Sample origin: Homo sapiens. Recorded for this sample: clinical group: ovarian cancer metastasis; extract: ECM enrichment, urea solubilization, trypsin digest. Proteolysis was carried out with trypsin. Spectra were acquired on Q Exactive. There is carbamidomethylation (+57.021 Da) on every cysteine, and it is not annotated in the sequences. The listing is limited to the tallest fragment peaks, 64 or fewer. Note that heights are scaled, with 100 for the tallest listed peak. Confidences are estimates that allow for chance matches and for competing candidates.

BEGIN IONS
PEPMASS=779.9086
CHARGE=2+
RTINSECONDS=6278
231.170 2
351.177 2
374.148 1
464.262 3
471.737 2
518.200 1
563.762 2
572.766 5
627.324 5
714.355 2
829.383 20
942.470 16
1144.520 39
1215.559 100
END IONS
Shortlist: {"VNHLYSDLSDALVI": "almost certain, 99%"}
Formula: C70H111N17O23
Theoretical neutral mass: 1557.8039 Da
Precursor error: -0.8 ppm
Intensity explained: 99%
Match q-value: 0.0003
Protein match: Plastin-2 (LCP1, P13796)
Protein's organism: Homo sapiens
Neutral mass: 1557.803 Da
Cleavage: one end was not made by the enzyme
Order not shown by the fragments: V1-H3, S9-D10, V13-I14
Annotated peaks: {"1215.559": "b11", "1144.520": "b10", "829.383": "b7", "942.470": "b8", "627.324": "b5", "572.766": "b10++", "464.262": "b4", "351.177": "b3", "714.355": "b6", "471.737": "b8++", "563.762": "b10-H2O++", "231.170": "y2"}